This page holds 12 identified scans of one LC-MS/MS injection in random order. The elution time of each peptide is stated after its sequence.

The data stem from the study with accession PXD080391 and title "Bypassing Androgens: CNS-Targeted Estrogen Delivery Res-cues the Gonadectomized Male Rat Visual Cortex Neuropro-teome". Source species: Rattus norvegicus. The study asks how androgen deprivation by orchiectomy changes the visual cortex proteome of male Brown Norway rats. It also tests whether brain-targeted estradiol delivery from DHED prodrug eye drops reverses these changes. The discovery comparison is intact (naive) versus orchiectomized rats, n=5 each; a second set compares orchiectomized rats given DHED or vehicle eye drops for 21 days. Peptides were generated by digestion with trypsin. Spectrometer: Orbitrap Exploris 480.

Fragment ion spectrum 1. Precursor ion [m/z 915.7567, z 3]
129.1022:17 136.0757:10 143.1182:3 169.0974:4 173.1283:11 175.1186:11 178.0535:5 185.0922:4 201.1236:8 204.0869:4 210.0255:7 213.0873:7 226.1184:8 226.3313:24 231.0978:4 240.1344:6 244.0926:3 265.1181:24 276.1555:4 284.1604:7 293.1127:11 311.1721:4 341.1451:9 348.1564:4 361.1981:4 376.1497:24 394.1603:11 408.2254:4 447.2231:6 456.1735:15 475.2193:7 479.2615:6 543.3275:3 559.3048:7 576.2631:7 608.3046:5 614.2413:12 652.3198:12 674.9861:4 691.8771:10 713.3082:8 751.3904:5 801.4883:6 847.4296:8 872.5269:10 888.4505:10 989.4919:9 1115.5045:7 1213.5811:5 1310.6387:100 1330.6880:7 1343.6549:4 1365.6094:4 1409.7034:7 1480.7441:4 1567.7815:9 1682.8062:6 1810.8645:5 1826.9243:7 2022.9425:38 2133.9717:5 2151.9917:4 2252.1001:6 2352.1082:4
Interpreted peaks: y1 +R = 175.12; y2 +W = 361.20; y4 +YQ = 652.32; y5 +V = 751.39; y6 +H = 888.45; y7 +T = 989.49; y9 +SH = 1213.58; y10 +P = 1310.64; y11 +V = 1409.70; y12 +A = 1480.74; y13 +S = 1567.78; y14 +D = 1682.81; y15 +Q = 1810.86; y17 +PD = 2022.94; y18 +E = 2151.99; y20 +VT = 2352.11; b2 +EY = 293.11; b3 +T = 394.16; y18-H2O = 2133.97; b3-H2O = 376.15; b4-H2O = 475.22; b5-H2O = 576.26; a2 = 265.12; internal TV-CO = 173.13; internal PS = 185.09; internal TV = 201.12; internal PD = 213.09; internal TE = 231.10; internal DQ = 244.09; internal VPS = 284.16; internal PDQ = 341.15; internal PDQD = 456.17; internal PDQDSA = 614.24; immonium Y = 136.08
Likeliest peptide: EYTVTEPDQDSAVPSHTHVYQWR, 0.99
Retention time: 54.5 min

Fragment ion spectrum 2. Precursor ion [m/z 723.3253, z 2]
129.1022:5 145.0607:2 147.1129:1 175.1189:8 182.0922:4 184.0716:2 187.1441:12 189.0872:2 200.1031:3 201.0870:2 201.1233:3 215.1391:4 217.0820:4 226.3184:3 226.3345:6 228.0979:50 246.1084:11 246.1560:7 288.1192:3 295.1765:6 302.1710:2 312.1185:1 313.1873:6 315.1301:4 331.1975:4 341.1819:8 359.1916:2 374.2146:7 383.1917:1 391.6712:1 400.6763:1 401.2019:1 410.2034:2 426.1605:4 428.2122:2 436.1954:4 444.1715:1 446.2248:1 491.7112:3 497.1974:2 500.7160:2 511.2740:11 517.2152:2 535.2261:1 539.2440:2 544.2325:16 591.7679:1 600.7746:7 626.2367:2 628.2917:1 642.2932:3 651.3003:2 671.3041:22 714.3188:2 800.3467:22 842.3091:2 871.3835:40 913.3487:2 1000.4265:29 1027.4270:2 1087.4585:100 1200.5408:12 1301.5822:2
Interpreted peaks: y1 +R = 175.12; y2 +A = 246.16; y3 +Q = 374.21; y4 +H = 511.27; y5 +C(+57.02) = 671.30; y6 +E = 800.35; y6++ = 400.68; y7 +A = 871.38; y7++ = 436.20; y8 +E = 1000.43; y8++ = 500.72; y9 +S = 1087.46; y9++ = 544.23; y10 +I = 1200.54; y10++ = 600.77; y11 +T = 1301.58; y11++ = 651.30; b2 +GS = 145.06; b3 +T = 246.11; b4 +I = 359.19; b5 +S = 446.22; y6-H2O++ = 391.67; y8-H2O++ = 491.71; y9-H2O++ = 535.23; y10-H2O++ = 591.77; y11-H2O++ = 642.29; b3-H2O = 228.10; b4-H2O = 341.18; b5-H2O = 428.21; b7-H2O = 628.29; a4 = 331.20; precursor-H2O++ = 714.32; internal TI-CO = 187.14; internal ST = 189.09; internal QA = 200.10; internal EA = 201.09; internal IS = 201.12; internal TI = 215.14; internal SE = 217.08; internal SEA = 288.12; internal STI = 302.17; internal ISEA = 401.20
Likeliest peptide: GSTISEAEC(+57.02)HQAR, 0.99
Retention time: 21.0 min

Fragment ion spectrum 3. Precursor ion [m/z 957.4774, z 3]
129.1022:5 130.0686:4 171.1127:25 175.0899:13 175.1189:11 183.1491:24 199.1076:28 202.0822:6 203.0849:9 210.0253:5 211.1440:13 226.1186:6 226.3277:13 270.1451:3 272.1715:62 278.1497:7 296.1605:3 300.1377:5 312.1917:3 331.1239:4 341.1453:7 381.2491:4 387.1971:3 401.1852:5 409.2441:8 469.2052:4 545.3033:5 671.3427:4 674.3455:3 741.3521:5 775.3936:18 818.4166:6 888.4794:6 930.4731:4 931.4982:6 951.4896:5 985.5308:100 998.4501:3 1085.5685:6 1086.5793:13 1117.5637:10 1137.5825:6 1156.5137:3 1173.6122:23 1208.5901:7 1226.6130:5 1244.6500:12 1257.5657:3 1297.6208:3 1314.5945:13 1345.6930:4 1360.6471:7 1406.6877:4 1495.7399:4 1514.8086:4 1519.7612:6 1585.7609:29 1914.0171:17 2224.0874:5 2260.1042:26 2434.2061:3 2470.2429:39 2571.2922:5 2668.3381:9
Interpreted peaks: y1 +R = 175.12; y4 +QIE = 545.30; y5 +E = 674.35; y6 +T = 775.39; y7 +I = 888.48; y8 +P = 985.53; y9 +T = 1086.58; y10 +S = 1173.61; y11 +A = 1244.65; y12 +T = 1345.69; y14 +SS = 1519.76; y21 = 2260.10; y23 +PI = 2470.24; y24 +T = 2571.29; y25 +P = 2668.34; b2 +MA = 203.08; b3 +P = 300.14; b4 +T = 401.19; a2 = 175.09; internal PT-CO = 171.11; internal PI-CO = 183.15; internal PT = 199.11; internal PI = 211.14; internal APT = 270.15; internal PTP-H2O = 278.15; internal PTP = 296.16; internal TPI = 312.19; internal PTPI = 409.24
Likeliest peptide: MAPTPIPTRSPSDSSTASTPITEQIER, 0.99
Probably co-isolated: NSEPQDQGELFQGVDPR, charge 2, m/z 958.44; its peaks: b2 = 202.08; y2 = 272.17; b3 = 331.12; y3 = 387.20; y6 = 671.34; y7 = 818.42; y8 = 931.50; y10 = 1117.56; y12 = 1360.65; y14 = 1585.76
Retention time: 59.0 min

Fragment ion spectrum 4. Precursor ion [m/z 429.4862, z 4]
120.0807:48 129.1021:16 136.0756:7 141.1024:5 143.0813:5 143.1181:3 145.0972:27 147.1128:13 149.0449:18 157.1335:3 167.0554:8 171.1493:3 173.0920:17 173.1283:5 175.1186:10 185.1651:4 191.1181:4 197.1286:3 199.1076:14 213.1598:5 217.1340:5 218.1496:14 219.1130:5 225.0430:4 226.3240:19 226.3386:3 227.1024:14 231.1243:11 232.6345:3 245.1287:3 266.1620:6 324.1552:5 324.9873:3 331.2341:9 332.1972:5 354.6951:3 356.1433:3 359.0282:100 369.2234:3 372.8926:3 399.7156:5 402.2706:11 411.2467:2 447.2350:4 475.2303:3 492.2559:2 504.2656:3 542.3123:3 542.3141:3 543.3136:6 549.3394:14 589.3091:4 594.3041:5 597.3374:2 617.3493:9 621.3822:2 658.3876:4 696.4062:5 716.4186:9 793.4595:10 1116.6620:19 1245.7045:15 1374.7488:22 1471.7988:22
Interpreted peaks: y1 +R = 175.12; y3 +HV = 411.25; y5 +PL = 621.38; y9 = 1116.66; y9+++ = 372.89; y10 +E = 1245.70; y11 +E = 1374.75; y12 +P = 1471.80; b2 +TA = 173.09; a2 = 145.10; internal PEE = 356.14
Likeliest peptide: TAAPEEPERLPLHVR, 0.99
Probably co-isolated: KHPEPFFALAK, charge 3, m/z 428.91; its peaks: y1 = 147.11; y2 = 218.15; b2 = 266.16; y3 = 331.23; y4 = 402.27; b4 = 492.26; y5 = 549.34; b5 = 589.31; y6 = 696.41; y7 = 793.46
Retention time: 41.4 min

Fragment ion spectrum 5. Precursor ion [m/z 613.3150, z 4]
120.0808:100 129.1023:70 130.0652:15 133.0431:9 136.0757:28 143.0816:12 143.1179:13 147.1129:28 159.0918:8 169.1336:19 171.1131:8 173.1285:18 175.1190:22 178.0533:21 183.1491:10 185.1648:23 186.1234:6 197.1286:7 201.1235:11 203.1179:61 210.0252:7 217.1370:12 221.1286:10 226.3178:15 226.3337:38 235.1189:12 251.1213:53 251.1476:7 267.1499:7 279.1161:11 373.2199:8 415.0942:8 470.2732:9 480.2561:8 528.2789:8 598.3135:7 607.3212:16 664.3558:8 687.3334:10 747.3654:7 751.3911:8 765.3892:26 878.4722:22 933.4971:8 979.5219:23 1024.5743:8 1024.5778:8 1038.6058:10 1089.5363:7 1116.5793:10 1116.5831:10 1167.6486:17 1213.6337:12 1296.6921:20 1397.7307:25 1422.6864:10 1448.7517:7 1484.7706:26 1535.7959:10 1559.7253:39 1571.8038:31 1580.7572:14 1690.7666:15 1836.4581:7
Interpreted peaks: y1 +R = 175.12; y3 +PT = 373.22; y8++ = 470.27; y9 +V = 1038.61; y10 +E = 1167.65; y11 +E = 1296.69; y12 +T = 1397.73; y13 +S = 1484.77; y14 +S = 1571.80; b2 +GL = 171.11; b6 = 664.36; b7 +S = 751.39; a2 = 143.12; immonium W = 159.09
Likeliest peptide: GLLHGWSQSSTEEVPRDVVPTR, 0.99
Retention time: 59.8 min

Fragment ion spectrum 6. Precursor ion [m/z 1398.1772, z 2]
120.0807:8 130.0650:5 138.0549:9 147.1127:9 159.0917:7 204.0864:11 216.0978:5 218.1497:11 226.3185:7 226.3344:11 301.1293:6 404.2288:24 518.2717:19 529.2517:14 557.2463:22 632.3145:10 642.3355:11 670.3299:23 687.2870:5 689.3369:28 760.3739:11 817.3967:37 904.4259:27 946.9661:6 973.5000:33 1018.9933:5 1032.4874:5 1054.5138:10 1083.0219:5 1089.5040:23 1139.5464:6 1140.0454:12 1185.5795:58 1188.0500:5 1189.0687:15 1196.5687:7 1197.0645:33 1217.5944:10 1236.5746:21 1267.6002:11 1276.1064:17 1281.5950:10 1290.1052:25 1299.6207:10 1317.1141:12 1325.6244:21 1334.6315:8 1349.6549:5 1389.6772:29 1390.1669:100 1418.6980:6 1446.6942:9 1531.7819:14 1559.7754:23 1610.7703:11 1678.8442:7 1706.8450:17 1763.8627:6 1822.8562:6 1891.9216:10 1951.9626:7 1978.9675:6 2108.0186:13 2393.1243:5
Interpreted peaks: y1 +K = 147.11; y2 +A = 218.15; y3 +W = 404.23; y4 +N = 518.27; y5 +N = 632.31; y6 +G = 689.34; y7 +A = 760.37; y9 +SG = 904.43; y10 +Q = 1032.49; y11 +G = 1089.50; y12 +F = 1236.57; y13 +I = 1349.65; y15 +NF = 1610.77; y17 +PD = 1822.86; b3 +SGA = 216.10; b6 +FGH = 557.25; b7 +L = 670.33; b8 +F = 817.40; b9 +R = 973.50; b11 +PD = 1185.58; b12 +N = 1299.62; b13 +F = 1446.69; b14 +I = 1559.78; b15 +F = 1706.85; b16 +G = 1763.86; b17 +Q = 1891.92; b18 +S = 1978.97; b22++ = 1139.55; b23++ +N = 1196.57; y19-H2O = 2108.02; y19-H2O++ = 1054.51; b23-NH3++ = 1188.05; a6 = 529.25; a7 = 642.34; a13 = 1418.70; a14 = 1531.78; a15 = 1678.84; internal NW = 301.13; immonium F = 120.08; immonium W = 159.09; b22++ iso1 = 1140.05
Likeliest peptide: SGAFGHLFRPDNFIFGQSGAGNNWAK, 0.99
Retention time: 80.0 min

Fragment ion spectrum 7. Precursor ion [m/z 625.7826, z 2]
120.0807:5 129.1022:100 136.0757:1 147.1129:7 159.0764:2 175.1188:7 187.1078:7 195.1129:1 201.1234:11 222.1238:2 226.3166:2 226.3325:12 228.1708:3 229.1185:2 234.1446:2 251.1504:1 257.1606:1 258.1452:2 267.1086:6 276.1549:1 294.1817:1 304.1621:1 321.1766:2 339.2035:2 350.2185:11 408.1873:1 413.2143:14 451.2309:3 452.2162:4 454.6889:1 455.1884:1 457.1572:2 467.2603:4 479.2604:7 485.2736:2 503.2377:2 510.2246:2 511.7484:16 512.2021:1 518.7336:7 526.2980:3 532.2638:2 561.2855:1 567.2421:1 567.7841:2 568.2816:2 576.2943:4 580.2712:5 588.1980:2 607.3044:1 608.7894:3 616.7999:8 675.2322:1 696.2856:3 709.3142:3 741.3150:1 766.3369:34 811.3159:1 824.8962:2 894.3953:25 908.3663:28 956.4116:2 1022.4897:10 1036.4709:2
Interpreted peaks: y1 +K = 147.11; y2 +S = 234.14; y3 +S = 321.18; y4 +M = 452.22; y5 +D = 567.24; y6 +E = 696.29; y7 +D = 811.32; y8 +P = 908.37; y8++ = 454.69; y9++ +K = 518.73; y1-H2O = 129.10; y9-NH3++ = 510.22; a2 = 187.11; y8++ iso1 = 455.19
Likeliest peptide: DVKPDEDMSSK, 0.99
Probably co-isolated: EVKQGEEFER, charge 2, m/z 625.80; its peaks: y1 = 175.12; b2 = 229.12; y2 = 304.16; y3 = 451.23; b4 = 485.27; y4 = 580.27; y5 = 709.31; y6 = 766.34; y7 = 894.40; y8 = 1022.49
Retention time: 22.6 min

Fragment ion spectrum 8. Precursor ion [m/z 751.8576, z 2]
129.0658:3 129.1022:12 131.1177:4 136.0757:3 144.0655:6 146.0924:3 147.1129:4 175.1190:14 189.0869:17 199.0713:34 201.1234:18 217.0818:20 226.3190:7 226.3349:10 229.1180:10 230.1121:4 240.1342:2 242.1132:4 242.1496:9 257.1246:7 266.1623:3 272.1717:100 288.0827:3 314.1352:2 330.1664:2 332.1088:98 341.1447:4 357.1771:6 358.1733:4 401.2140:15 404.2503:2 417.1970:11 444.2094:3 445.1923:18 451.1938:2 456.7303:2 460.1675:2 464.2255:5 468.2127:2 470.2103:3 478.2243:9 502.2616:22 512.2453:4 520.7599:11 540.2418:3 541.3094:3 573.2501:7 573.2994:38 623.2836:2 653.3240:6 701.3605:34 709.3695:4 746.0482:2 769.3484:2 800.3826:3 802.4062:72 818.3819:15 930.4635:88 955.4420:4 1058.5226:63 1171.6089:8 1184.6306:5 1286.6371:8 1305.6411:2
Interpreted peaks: y1 +R = 175.12; y2 +P = 272.17; y3 +E = 401.21; y4 +T = 502.26; y5 +A = 573.30; y6 +Q = 701.36; y7 +T = 802.41; y8 +Q = 930.46; y9 +Q = 1058.52; y10 +L = 1171.61; y11 +D = 1286.64; b2 +DT = 217.08; b3 +D = 332.11; b4 +L = 445.19; b5 +Q = 573.25; y8-H2O++ = 456.73; y9-H2O++ = 520.76; b2-H2O = 199.07; a2 = 189.09; a4 = 417.20; internal DL-CO = 201.12; internal DL = 229.12; internal QT = 230.11; internal LQ = 242.15; internal QQ = 257.12; internal TDL = 330.17; internal DLQ = 357.18; internal QQT = 358.17
Likeliest peptide: DTDLQQTQATEPR, 0.99
Retention time: 33.7 min

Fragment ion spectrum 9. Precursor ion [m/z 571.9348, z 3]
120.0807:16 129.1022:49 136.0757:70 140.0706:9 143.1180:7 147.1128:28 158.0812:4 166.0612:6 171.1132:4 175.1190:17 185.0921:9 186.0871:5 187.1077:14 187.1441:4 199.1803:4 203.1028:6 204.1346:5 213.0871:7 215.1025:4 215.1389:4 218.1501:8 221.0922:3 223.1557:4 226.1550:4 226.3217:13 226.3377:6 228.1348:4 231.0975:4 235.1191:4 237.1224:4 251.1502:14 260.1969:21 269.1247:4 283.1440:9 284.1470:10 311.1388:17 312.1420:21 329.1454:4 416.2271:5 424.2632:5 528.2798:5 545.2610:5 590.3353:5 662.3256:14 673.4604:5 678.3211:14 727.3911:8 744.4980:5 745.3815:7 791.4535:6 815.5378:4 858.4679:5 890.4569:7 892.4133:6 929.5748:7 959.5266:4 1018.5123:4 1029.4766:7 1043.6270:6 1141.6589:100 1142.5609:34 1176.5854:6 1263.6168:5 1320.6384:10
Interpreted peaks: y1 +K = 147.11; y2 +A = 218.15; y5 +MQL = 590.34; y6 +H = 727.39; y7 +Y = 890.46; y8 +Q = 1018.51; y10 +GT = 1176.59; y11 +S = 1263.62; y12 +G = 1320.64; b2 +ET = 231.10; y1-H2O = 129.10; b2-H2O = 213.09; a2 = 203.10; immonium Y = 136.08
Likeliest peptide: ETYGSGTQYHMQLAK, 0.99
Retention time: 40.8 min

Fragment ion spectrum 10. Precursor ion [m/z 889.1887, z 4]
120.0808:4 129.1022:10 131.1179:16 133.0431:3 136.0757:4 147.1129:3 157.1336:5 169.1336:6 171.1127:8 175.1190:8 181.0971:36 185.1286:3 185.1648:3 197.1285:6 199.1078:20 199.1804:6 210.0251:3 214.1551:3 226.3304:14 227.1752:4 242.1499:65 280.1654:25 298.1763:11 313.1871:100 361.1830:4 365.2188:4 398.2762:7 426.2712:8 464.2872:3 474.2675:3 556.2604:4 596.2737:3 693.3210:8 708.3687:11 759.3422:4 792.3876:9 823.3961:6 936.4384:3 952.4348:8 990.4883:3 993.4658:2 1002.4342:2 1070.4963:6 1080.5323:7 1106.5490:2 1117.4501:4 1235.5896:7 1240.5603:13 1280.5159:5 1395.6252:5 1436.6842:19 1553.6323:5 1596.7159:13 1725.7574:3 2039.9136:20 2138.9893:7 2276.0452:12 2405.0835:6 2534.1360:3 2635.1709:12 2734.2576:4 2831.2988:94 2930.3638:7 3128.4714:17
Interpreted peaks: y1 +R = 175.12; y3 +GE = 361.18; y3++ = 181.10; y4 +L = 474.27; y6 +YA = 708.37; y7 +D = 823.40; y8 +E = 952.43; y9 +K = 1080.53; y10 +C(+57.02) = 1240.56; y12 +PV = 1436.68; y13 +C(+57.02) = 1596.72; y14 +E = 1725.76; y18 = 2039.91; y19 +V = 2138.99; y20 +H = 2276.05; y21 +E = 2405.08; y22 +E = 2534.14; y23 +T = 2635.17; y24 +V = 2734.26; y25 +P = 2831.30; y26 +V = 2930.36; y28 +PT = 3128.47; b2 +IQ = 242.15; b3 +A = 313.19; b4 +L = 426.27; a2 = 214.16; a4 = 398.28; internal AL-CO = 157.13; internal VP-CO = 169.13; internal GL = 171.11; internal AL = 185.13; internal VP = 197.13; internal PT = 199.11; internal PTV-H2O = 280.17; internal PTV = 298.18; internal PVTEE = 556.26; internal PVTEEH = 693.32; immonium C(cam) = 133.04; immonium Y = 136.08
Likeliest peptide: IQALPTVPVTEEHVGSGLEC(+57.02)PVC(+57.02)KEDYALGER, 0.99
Retention time: 70.7 min

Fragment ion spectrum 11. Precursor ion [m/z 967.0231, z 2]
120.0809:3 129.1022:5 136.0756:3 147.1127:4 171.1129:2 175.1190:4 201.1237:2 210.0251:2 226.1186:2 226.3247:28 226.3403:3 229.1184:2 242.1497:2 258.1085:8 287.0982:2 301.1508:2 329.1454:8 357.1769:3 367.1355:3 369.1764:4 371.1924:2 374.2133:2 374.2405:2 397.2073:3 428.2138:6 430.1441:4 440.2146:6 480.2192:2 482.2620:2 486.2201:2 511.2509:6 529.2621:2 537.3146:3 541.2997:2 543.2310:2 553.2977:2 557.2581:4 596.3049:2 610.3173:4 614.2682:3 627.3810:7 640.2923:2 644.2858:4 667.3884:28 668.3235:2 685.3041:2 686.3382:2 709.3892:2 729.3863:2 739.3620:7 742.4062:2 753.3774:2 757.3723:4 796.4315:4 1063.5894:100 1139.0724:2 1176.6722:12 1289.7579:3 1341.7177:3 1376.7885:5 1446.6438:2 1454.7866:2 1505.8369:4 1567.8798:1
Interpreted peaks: y1 +R = 175.12; y3 +AQ = 374.21; y6 +PPV = 667.39; y7 +E = 796.43; y10 +PGL = 1063.59; y11 +I = 1176.67; y12 +L = 1289.76; y13 +S = 1376.79; y14 +E = 1505.84; b3 +ADA = 258.11; b4 +A = 329.15; b5 +V = 428.21; b6 +E = 557.26; b7 +S = 644.29; b8 +L = 757.37; b8-H2O = 739.36; a4 = 301.15; a6 = 529.26; internal AV = 171.11; internal SL = 201.12; internal VE = 229.12; internal AAV = 242.15; internal DAAV = 357.18; internal AAVE = 371.19; internal PGLE = 397.21
Likeliest peptide: ADAAVESLIPGLEPPVAQR, 0.99
Retention time: 82.1 min

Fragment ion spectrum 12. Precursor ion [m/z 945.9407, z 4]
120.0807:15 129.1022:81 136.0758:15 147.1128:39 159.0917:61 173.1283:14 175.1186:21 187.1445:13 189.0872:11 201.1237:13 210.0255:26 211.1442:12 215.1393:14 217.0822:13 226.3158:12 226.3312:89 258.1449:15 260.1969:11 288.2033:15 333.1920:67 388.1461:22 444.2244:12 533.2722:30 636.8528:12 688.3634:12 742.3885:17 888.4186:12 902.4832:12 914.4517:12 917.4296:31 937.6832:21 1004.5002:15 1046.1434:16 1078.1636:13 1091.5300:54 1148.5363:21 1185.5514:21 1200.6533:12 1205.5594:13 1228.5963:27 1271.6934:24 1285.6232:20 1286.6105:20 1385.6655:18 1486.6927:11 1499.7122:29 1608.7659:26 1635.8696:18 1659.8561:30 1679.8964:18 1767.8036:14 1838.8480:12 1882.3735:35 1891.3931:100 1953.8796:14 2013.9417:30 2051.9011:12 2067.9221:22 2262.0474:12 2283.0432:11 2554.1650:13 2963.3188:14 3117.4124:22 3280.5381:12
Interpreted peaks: y1 +K = 147.11; y2 +W = 333.19; y4 +AE = 533.27; y9 = 1004.50; y10 +S = 1091.53; y11 +H = 1228.60; y12 +G = 1285.62; y14 +NS = 1486.69; y17++ +DLI = 914.45; y19 +AD = 2013.94; y30 = 3280.54; b2 +DT = 217.08; b4 +GN = 388.15; b11 = 1185.55; b13 +TV = 1385.67; b14 +N = 1499.71; b16 +HM = 1767.80; b17 +A = 1838.85; b18 +D = 1953.88; b28 = 2963.32; y1-H2O = 129.10; y3-H2O = 444.22; b30-H2O = 3117.41; a2 = 189.09; internal TV-CO = 173.13; internal TI-CO = 187.14; internal TV = 201.12; internal TI = 215.14; immonium W = 159.09
Likeliest peptide: DTGNIGQERVDTVNHMADDLINSGHSDAATIAEWK, 0.99
Retention time: 83.0 min